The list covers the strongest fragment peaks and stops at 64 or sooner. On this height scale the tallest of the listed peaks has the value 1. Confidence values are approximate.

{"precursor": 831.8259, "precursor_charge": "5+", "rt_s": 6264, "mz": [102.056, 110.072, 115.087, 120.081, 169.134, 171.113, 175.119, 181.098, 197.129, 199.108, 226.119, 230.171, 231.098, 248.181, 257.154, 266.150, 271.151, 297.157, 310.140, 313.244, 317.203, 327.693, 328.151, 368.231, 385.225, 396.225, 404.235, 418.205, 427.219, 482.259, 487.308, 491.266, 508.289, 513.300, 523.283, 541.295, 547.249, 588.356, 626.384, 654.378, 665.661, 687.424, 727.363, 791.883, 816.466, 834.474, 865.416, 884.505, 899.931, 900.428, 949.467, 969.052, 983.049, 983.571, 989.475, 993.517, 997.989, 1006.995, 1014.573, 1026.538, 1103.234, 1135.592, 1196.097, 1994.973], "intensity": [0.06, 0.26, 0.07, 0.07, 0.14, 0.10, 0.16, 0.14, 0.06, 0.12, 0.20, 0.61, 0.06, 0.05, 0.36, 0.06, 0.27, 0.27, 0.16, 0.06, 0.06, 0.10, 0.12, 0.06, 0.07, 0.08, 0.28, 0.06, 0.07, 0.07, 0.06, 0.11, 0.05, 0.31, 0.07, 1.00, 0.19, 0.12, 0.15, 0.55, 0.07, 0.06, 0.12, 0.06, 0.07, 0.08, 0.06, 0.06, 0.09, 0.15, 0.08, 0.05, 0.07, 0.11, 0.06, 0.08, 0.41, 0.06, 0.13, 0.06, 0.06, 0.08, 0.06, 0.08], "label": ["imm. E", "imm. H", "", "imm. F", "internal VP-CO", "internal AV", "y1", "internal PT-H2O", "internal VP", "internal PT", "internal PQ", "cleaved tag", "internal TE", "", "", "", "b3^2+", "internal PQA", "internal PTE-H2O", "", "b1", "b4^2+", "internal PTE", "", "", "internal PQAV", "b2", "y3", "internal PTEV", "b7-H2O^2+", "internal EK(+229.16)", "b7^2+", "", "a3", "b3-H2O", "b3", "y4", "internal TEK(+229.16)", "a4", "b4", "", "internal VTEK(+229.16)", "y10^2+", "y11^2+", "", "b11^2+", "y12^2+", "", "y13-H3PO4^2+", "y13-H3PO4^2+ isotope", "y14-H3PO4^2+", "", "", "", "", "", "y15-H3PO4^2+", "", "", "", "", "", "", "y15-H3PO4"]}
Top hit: (+229.16)-SSHLPTEVTEK(+229.16)PQAVPVS(+79.97)FEFSEAK(+229.16)DENER (0.95)
Molecular formula: C171[13C]12H288N42[15N]3O62P; Theoretical neutral mass: 4154.0818 Da; Share of listed intensity explained: 80%; Protein: Microtubule-associated protein 1B (Map1b, P14873); Residues: 1340-1369; Protein's organism: Mus musculus

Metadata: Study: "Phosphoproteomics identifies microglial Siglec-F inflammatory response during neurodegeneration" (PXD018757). The sample analysed here came from Mus musculus. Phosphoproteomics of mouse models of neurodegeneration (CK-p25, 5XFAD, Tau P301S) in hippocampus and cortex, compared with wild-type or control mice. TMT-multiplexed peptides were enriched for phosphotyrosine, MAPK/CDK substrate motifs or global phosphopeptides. Recorded for this sample: method: TMT labelled, phosphopeptide enrichment, LC-MS/MS. The digest was prepared with trypsin. The experiment used HCD for fragmentation.